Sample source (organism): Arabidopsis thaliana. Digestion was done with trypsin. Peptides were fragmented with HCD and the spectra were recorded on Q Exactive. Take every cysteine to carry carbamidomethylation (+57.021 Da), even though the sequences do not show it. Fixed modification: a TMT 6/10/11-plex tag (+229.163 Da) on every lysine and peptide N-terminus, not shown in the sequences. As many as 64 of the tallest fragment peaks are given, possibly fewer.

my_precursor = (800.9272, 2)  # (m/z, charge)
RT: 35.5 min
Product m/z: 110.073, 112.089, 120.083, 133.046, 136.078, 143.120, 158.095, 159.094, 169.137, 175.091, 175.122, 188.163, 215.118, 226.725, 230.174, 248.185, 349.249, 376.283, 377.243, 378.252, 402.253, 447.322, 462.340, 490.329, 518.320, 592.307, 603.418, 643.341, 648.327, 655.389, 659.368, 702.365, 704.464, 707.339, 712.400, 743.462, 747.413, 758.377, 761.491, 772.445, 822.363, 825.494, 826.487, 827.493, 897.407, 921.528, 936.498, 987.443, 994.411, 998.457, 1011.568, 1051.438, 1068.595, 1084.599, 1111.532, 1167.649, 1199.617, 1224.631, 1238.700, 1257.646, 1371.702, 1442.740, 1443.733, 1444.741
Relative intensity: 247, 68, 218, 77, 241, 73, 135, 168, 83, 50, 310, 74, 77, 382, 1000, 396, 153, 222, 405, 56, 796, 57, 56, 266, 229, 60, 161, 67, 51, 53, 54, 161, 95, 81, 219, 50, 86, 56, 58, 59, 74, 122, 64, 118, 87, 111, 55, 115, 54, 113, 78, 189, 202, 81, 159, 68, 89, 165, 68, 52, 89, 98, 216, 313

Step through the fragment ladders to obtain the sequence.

The precursor m/z of 800.9272 at charge 2+ translates to a neutral mass of 1599.840 Da.

Stepping through the y ions from the C-terminus, beginning from water plus a proton (19.018):
y1 175.122: +156.104 = R
y? 402.253: +227.131 = a mass that would fit A + R, or L/I + N, or Q + V
y? 897.407: +495.154 = a stretch that the mass alone does not identify
y? 998.457: +101.050 = T
y? 1111.532: +113.075 = L/I
y? 1224.631: +113.099 = L/I
MH+ exceeds the last y ion by 376.22, corresponding to F with the terminal +229.16

b ions, from the N-terminus, starting at a proton (1.007):
b1 377.243: +376.236 = F with the terminal +229.16
b2 490.329: +113.086 = L/I
b3 603.418: +113.089 = L/I
b4 704.464: +101.046 = T
b5 761.491: +57.027 = G
b6 921.528: +160.037 = C(+57.02)
b7 1084.599: +163.071 = Y
b8 1199.617: +115.018 = D

From these steps alone: FLLTGCYD(227.131 Da)R. Read L as L or I.

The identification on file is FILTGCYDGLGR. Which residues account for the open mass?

GLG accounts for the 227.131 gap (calc. 227.127).
The whole peptide comes to 1599.828 Da, against 1599.840 measured.

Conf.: 0.99
Explained peaks: [(175.122, "y1"), (402.253, "y4"), (897.407, "y8"), (998.457, "y9"), (1111.532, "y10"), (1224.631, "y11"), (377.243, "b1"), (490.329, "b2"), (603.418, "b3"), (704.464, "b4"), (761.491, "b5"), (921.528, "b6"), (1084.599, "b7"), (1199.617, "b8"), (158.095, "y1-NH3"), (215.118, "y2-NH3"), (822.363, "y7-H2O"), (349.249, "a1"), (462.340, "a2"), (112.089, "imm R-NH3"), (120.083, "imm F"), (133.046, "imm C(cam)"), (136.078, "imm Y"), (230.174, "intact tag"), (378.252, "b1 isotope")]
Probably mixed in: AGSM(ox)DNGDGIAVGWLGHPVFR [z=3] - y4 518.320, b4 592.307, y5 655.389, b5 707.339, y6 712.400, y7 825.494, y8 1011.568, y9 1068.595, y10 1167.649, y11 1238.700